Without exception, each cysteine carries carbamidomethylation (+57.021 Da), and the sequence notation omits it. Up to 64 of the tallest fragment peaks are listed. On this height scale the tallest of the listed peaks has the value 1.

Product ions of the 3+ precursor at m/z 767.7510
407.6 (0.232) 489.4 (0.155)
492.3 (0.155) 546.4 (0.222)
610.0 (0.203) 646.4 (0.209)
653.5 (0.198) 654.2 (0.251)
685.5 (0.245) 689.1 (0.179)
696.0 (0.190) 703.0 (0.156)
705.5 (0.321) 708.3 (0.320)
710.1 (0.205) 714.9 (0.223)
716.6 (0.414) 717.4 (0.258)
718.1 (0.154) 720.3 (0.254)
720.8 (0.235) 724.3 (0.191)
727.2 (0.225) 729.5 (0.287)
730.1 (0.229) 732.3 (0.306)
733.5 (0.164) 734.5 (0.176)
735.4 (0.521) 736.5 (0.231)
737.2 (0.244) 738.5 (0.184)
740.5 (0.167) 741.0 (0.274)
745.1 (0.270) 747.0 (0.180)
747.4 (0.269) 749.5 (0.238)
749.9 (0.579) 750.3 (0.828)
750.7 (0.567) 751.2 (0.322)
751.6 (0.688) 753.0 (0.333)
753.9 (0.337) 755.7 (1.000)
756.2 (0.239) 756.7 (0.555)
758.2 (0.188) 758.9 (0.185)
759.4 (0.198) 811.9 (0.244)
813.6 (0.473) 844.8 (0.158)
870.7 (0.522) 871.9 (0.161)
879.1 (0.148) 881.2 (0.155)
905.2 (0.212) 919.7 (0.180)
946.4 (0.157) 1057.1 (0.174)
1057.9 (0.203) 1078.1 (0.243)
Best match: DFLLDLQSGTLDLGPAVTALNK (90%)
Theoretical neutral mass: 2300.2264 Da | Explained intensity: 15% | Backbone bonds with an ion: 5 of 21 | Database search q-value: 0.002 | Measured neutral mass: 2300.231 Da | Order not shown by the fragments: D1-L4, D5-S8, G9-L13, P15-V17, T18-K22
Explained peaks:
407.6	y8^2
489.4	b4
546.4	y5
685.5	y14^2
716.6	y7 or b13^2
745.1	b14^2
813.6	y8
870.7	y9
871.9	y9 M+1

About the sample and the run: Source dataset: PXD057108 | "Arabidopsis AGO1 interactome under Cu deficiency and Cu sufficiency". Sample species: Arabidopsis thaliana. The study searches for proteins interacting with ARGONAUTE 1 (AGO1) in Arabidopsis seedlings grown under copper deficiency or copper sufficiency. Twin-Strep-tagged AGO1 complexes from independent transgenic lines were affinity purified and identified by tandem MS, with a TST-GFP line as a control for nonspecific binding. Recorded for this sample: strain: Col-0; material: seedlings; time: 12 days growth; extract: Strep-Tactin affinity purification of TST-AGO1 complexes. Protein digestion was performed with trypsin. Acquisition details: instrument Orbitrap Fusion, fragmentation CID. Fragment m/z values are accurate only to about 0.5.